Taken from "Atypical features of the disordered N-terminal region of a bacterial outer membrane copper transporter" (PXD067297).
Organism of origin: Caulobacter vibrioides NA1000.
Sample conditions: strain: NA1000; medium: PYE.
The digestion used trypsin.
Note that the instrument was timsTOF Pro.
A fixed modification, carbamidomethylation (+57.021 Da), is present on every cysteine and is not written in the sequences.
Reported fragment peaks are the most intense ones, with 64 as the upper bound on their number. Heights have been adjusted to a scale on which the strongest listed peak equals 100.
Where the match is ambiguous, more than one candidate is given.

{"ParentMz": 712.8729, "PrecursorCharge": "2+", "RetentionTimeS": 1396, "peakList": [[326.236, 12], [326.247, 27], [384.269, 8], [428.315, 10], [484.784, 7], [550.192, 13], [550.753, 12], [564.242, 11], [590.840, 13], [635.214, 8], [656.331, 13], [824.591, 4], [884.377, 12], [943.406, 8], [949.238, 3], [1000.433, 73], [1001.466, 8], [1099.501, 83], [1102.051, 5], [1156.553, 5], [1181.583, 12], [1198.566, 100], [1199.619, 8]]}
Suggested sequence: LIVVEGIYSM(ox)IGD - 45%
Neutral mass: 1423.731 Da
Labelled peaks: b3 = 326.247, y9 = 1000.433, y10 = 1099.501, y11 = 1198.566